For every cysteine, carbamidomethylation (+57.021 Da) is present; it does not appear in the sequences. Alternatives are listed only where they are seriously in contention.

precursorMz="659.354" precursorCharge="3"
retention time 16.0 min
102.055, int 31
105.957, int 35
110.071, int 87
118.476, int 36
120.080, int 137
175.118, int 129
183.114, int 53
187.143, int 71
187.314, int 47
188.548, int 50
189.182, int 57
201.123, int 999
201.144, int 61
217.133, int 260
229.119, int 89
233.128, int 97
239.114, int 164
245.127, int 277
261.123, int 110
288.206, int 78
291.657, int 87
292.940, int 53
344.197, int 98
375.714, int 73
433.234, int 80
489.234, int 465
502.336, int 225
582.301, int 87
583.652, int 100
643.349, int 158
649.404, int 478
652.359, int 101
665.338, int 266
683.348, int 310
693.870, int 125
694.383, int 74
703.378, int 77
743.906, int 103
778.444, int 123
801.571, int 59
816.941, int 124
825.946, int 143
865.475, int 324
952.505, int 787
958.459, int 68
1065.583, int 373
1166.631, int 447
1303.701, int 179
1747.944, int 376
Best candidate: DLPFVTHTLSSEFTILR, near certain
Modifications: none | Chemical formula: C91H142N22O27 | Intensity explained: 79% | Bond coverage: 13 of 16 | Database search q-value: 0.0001 | Neutral mass: 1975.040 Da | Residues whose order the peaks leave open: D1-L2, F4-T6
Annotated peaks:
102.055, int 31 (imm. E)
105.957, int 35 (unknown)
110.071, int 87 (imm. H)
118.476, int 36 (unknown)
120.080, int 137 (imm. F)
175.118, int 129 (y1)
183.114, int 53 (unknown)
187.143, int 71 (unknown)
187.314, int 47 (unknown)
188.548, int 50 (unknown)
189.182, int 57 (unknown)
201.123, int 999 (a2)
201.144, int 61 (y3++)
217.133, int 260 (int(PF-CO))
229.119, int 89 (b2)
233.128, int 97 (unknown)
239.114, int 164 (int(TH))
245.127, int 277 (int(PF))
261.123, int 110 (unknown)
288.206, int 78 (y2)
291.657, int 87 (unknown)
292.940, int 53 (unknown)
344.197, int 98 (int(PFV))
375.714, int 73 (unknown)
433.234, int 80 (y7++)
489.234, int 465 (unknown)
502.336, int 225 (y4)
582.301, int 87 (int(PFVTH))
583.652, int 100 (unknown)
643.349, int 158 (y11-H2O++)
649.404, int 478 (y5)
652.359, int 101 (y11++)
665.338, int 266 (unknown)
683.348, int 310 (int(PFVTHT))
693.870, int 125 (y12-H2O++)
694.383, int 74 (unknown)
703.378, int 77 (unknown)
743.906, int 103 (y13-NH3++)
778.444, int 123 (y6)
801.571, int 59 (unknown)
816.941, int 124 (y14-H2O++)
825.946, int 143 (y14++)
865.475, int 324 (y7)
952.505, int 787 (y8)
958.459, int 68 (unknown)
1065.583, int 373 (y9)
1166.631, int 447 (y10)
1303.701, int 179 (y11)
1747.944, int 376 (y15)

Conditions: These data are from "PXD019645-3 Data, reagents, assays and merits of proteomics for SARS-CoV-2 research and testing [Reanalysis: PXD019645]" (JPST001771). The protein sample was treated with trypsin for digestion. The instrument used was Orbitrap Fusion Lumos.